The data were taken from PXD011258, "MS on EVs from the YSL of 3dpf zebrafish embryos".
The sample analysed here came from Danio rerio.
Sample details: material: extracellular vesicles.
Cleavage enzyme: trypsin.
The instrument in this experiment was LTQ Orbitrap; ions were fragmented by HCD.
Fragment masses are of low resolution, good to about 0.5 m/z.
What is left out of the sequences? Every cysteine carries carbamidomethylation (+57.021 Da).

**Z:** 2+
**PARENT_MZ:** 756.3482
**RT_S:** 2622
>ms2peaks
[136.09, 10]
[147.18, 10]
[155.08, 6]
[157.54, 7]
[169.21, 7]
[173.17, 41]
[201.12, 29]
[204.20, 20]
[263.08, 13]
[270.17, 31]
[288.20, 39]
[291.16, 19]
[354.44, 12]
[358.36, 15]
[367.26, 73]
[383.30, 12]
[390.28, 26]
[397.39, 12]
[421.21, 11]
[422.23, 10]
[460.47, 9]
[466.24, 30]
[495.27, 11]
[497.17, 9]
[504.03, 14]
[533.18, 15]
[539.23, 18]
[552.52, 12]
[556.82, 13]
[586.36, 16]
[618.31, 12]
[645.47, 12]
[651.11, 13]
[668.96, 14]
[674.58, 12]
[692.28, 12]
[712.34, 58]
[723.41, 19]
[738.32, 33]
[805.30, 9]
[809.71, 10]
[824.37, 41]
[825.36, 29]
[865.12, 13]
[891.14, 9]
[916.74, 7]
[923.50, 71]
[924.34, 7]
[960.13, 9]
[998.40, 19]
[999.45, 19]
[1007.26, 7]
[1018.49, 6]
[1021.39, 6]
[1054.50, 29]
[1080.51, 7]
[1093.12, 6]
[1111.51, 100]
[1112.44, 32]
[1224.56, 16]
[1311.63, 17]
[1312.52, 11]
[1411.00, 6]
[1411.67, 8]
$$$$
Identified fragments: {"147.18": "y1", "173.17": "a2", "201.12": "b2", "270.17": "b3-H2O", "288.20": "b3", "383.30": "b4-H2O", "390.28": "y4-H2O", "723.41": "y7", "824.37": "y8", "923.50": "y9", "924.34": "y9 13C", "1054.50": "y10", "1111.51": "y11", "1112.44": "y11 13C", "1224.56": "y12", "1311.63": "y13", "1312.52": "y13 13C"}
Putative peptide: AESLGMVTEEGSSSK
How sure: secure
Modified residues: none; Formula: C60H102N16O27S; Calculated mass: 1510.6821 Da; Bond coverage: 8 of 14; From protein: Ryanodine receptor 3 isoform X3 (ryr3, A0A8M3AWD0); Residues: 3711-3725; Protein's organism: Danio rerio; Order not shown by the fragments: A1-E2, E9-S14